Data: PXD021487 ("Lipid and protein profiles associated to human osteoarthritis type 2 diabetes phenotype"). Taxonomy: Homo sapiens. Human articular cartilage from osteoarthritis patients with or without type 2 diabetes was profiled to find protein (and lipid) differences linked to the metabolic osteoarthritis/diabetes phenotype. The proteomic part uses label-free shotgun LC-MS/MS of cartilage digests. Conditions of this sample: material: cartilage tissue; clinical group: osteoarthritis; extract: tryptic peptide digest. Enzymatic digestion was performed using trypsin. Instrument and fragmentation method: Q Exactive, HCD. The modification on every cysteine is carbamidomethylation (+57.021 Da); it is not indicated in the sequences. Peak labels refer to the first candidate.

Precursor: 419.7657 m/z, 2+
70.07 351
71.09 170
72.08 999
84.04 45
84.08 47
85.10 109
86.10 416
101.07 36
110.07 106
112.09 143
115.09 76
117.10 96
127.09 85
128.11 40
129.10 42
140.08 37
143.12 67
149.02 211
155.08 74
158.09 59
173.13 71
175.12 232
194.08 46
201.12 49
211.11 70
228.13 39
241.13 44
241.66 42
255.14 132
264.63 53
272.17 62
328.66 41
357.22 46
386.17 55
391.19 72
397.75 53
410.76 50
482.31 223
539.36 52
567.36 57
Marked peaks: 70.07 -> imm. P, 72.08 -> imm. V, 86.10 -> imm. L/I, 112.09 -> imm. R-NH3, 158.09 -> y1-NH3, 173.13 -> a2, 175.12 -> y1, 201.12 -> b2, 241.66 -> y4^2, 255.14 -> y2-NH3, 272.17 -> y2, 357.22 -> b3, 410.76 -> p-H2O^2, 482.31 -> y4, 539.36 -> a5, 567.36 -> b5
ID: VTRPLPR - very likely
PTMs: none
Chemical formula: C37H67N13O9
Error: -1.9 ppm
Matched intensity: 64%
Bond coverage: 4 of 6
Protein: Collagen alpha-2(XI) chain (COL11A2, P13942)
Location: 171-177
Organism: Homo sapiens
Measured neutral mass: 837.517 Da